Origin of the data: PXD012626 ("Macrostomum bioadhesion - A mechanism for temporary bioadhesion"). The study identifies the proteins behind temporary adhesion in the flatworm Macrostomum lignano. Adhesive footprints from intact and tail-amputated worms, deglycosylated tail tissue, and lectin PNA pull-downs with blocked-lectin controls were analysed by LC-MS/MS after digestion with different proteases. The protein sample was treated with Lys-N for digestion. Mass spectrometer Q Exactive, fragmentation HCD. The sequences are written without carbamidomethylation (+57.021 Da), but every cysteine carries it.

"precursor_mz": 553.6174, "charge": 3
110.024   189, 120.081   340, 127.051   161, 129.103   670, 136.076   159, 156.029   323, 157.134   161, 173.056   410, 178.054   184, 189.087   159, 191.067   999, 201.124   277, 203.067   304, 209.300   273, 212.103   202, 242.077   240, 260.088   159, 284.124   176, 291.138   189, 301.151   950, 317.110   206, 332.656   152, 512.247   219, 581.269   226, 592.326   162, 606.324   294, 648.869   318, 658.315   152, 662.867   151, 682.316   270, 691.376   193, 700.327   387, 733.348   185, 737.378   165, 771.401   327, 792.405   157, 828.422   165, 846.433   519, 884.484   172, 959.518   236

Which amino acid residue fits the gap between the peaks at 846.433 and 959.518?
Observed difference: 113.085. Matching residue: leucine or isoleucine (L/I). Residue mass: 113.084.

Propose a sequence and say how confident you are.
KGDPNSTIIRELGSDG, probability 0.99

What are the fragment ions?
y2-H2O (173.056), internal-ST (189.087), y2 (191.067), internal-SD (203.067), internal-PN (212.103), y3-H2O (260.088), b3-NH3 (284.124), b6-H2O 2+ (291.138), b3 (301.151), y4-H2O (317.110), b5 (512.247), b6-H2O (581.269), b11 2+ (606.324), b12 2+ (662.867), b7-H2O (682.316), b13 2+ (691.376), b7 (700.327), y7 (733.348), b15 2+ (792.405), y8-H2O (828.422), y8 (846.433), y9 (959.518)

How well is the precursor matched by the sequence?
Error +2.0 ppm vs. calculated m/z 553.6163.

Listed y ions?
y2, y7, y8 and y9.

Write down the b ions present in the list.
b3, b5, b7, b11, b12, b13 and b15.